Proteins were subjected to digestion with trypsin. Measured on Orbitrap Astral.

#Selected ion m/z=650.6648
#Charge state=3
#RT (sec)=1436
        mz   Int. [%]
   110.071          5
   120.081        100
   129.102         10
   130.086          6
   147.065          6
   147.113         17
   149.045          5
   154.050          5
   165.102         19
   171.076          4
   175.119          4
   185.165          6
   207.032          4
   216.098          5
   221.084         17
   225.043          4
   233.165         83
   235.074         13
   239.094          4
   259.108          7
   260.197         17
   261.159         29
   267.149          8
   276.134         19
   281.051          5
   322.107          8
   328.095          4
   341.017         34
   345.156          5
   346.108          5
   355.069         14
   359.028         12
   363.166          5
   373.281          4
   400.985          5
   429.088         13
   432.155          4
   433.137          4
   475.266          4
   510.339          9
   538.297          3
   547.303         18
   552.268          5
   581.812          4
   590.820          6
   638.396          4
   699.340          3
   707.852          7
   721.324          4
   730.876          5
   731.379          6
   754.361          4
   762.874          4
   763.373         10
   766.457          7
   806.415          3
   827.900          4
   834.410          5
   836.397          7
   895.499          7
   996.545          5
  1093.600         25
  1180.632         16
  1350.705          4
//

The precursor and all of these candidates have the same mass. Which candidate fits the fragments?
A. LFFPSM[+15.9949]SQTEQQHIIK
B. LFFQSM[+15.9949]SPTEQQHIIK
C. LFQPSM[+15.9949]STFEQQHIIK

The peptide is LFFQSM[+15.9949]SPTEQQHIIK (B).

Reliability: very strong
Matched peaks: 110.071 (imm H) | 120.081 (imm F) | 129.102 (y1-H2O) | 130.086 (y1-NH3) | 147.113 (y1) | 216.098 (internal QS) | 233.165 (a2) | 235.074 (internal SM[+15.9949]) | 260.197 (y2) | 261.159 (b2) | 276.134 (internal FQ) | 322.107 (internal SM[+15.9949]S) | 345.156 (internal FQS-H2O) | 363.166 (internal FQS) | 373.281 (y3) | 510.339 (y4) | 538.297 (y9-H2O^2) | 547.303 (y9^2) | 581.812 (y10-H2O^2) | 590.820 (y10^2) | 638.396 (y5) | 699.340 (y12-NH3^2) | 707.852 (y12^2) | 721.324 (internal PTEQQH) | 762.874 (y13-H2O^2) | 763.373 (y13-NH3^2) | 766.457 (y6) | 895.499 (y7) | 996.545 (y8) | 1093.600 (y9) | 1180.632 (y10) | 1350.705 (y12-CH4SO)